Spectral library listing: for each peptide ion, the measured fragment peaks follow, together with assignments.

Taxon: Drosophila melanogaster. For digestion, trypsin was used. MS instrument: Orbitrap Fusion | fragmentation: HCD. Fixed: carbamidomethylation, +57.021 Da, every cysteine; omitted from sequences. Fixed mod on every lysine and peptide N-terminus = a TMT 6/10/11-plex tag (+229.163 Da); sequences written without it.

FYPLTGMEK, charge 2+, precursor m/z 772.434
110.071 | 0.066
120.081 | 0.078 [F immonium]
123.827 | 0.021
135.333 | 0.021
136.075 | 0.063 [Y immonium]
147.353 | 0.022
173.149 | 0.063
175.156 | 0.024
176.160 | 0.059
183.149 | 0.083 [int PL-CO]
186.153 | 0.045
188.159 | 0.062
201.593 | 0.026
205.012 | 0.026
211.144 | 0.047 [int PL]
215.139 | 0.027 [int LT]
227.958 | 0.106
229.166 | 0.032
230.169 | 1.000 [whole tag]
248.642 | 0.027
261.123 | 0.025 [int YP]
312.191 | 0.041 [int PLT]
329.238 | 0.048
345.197 | 0.099
349.243 | 0.331 [a1]
365.306 | 0.021
369.213 | 0.040 [int PLTG]
376.255 | 0.046
376.275 | 0.267 [y1]
377.238 | 0.839 [b1]
400.274 | 0.070
416.270 | 0.050
416.373 | 0.022
424.255 | 0.024
444.265 | 0.129
445.268 | 0.145
496.313 | 0.038
505.318 | 0.115 [y2]
512.307 | 0.253 [a2]
513.360 | 0.085
540.302 | 0.541 [b2]
540.337 | 0.048
557.351 | 0.062
558.352 | 0.219
614.370 | 0.043
615.373 | 0.133
615.410 | 0.038
626.443 | 0.043
629.297 | 0.046 [int PLTGME]
631.405 | 0.072
636.358 | 0.103 [y3]
640.386 | 0.048
641.389 | 0.349
643.398 | 0.032
658.398 | 0.092
659.399 | 0.312
693.379 | 0.215 [y4]
722.444 | 0.041 [a4]
735.721 | 0.024
744.490 | 0.060
750.440 | 0.119 [b4]
754.470 | 0.036
755.488 | 0.036
775.397 | 0.036
776.416 | 0.028 [y5-H2O]
794.427 | 0.313 [y5]
823.491 | 0.026 [a5]
846.434 | 0.040
849.445 | 0.026
850.445 | 0.030
851.488 | 0.053 [b5]
907.440 | 0.024
907.512 | 0.094 [y6]
917.496 | 0.028
986.555 | 0.028 [y7-H2O]
1004.563 | 0.642 [y7]
1039.550 | 0.050 [b7]
1167.626 | 0.145 [y8]
1314.695 | 0.052
1356.709 | 0.031
1385.735 | 0.103
1388.739 | 0.092
1414.855 | 0.026
ID confidence: confident